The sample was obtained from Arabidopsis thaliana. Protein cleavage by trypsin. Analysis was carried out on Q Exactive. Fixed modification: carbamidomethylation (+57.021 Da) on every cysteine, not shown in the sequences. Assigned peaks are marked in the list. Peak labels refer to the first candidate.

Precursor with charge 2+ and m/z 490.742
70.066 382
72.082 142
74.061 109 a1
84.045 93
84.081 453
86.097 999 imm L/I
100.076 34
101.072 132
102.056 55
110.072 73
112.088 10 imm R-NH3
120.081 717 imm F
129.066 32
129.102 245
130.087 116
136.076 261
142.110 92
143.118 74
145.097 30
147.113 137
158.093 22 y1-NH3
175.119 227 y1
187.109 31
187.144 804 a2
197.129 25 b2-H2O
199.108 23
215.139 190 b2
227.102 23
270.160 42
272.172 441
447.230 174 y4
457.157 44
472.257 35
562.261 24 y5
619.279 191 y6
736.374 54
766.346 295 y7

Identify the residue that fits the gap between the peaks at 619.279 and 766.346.
The step is 147.067; phenylalanine (F) has residue mass 147.068 and matches it.

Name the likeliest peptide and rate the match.
TLFGDANSR
ID confidence: confident, 99%
Close rivals: none found